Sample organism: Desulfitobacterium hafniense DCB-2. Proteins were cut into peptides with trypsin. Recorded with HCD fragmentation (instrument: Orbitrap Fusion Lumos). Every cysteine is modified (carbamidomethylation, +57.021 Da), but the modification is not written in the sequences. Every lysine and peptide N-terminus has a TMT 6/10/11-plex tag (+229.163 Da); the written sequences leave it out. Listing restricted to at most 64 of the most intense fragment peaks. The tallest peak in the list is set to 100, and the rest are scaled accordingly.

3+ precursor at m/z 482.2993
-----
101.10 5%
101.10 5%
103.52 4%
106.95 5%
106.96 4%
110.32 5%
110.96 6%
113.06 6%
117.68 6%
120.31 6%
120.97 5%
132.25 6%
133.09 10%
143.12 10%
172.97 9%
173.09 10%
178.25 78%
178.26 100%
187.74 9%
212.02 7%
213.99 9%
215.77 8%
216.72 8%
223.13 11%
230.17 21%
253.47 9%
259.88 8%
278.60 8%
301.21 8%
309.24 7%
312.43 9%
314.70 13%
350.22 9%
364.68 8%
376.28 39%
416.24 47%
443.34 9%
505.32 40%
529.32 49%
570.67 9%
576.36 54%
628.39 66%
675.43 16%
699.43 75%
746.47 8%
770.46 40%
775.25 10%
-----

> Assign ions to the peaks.
| m/z | ion |
|---|---|
| 376.28 | y1 +K |
| 505.32 | y2 +E |
| 576.36 | y3 +A |
| 675.43 | y4 +V |
| 746.47 | y5 +A |
| 301.21 | b1 +A |
| 416.24 | b2 +D |
| 529.32 | b3 +L |
| 628.39 | b4 +V |
| 699.43 | b5 +A |
| 770.46 | b6 +A |
| 230.17 | intact tag |

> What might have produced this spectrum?
ADLVAAVAEK - 0.99